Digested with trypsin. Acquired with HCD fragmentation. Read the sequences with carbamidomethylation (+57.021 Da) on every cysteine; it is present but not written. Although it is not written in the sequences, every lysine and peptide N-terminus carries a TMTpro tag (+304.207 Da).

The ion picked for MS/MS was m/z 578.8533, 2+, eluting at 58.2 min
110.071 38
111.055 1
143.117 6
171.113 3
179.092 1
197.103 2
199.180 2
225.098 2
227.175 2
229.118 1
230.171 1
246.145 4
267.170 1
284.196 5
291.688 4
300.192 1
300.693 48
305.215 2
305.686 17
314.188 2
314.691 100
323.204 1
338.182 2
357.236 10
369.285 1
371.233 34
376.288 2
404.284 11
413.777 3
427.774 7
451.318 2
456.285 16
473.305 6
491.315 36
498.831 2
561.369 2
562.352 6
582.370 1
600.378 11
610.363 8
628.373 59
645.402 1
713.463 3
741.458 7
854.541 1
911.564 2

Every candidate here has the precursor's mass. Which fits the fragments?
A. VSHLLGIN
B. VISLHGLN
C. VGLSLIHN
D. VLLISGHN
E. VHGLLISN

The answer is A. Tally of matched b and y ions: 10 for A, 6 for B, 1 for C, 1 for D and 1 for E.

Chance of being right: 98%
Marked peaks:
y2	246.145
b1	404.284
b2	491.315
b3	628.373
b4	741.458
b4 2+	371.233
b5	854.541
b5 2+	427.774
b6	911.564
b6 2+	456.285
y2-NH3	229.118
b2-H2O	473.305
b3-H2O	610.363
a1	376.288
a3	600.378
a4	713.463
LG-CO internal	143.117
LG internal	171.113
SH-CO internal	197.103
LL-CO internal	199.180
SH internal	225.098
LL internal	227.175
LLG internal	284.196
SHL internal	338.182
imm H	110.071
cleaved tag	305.215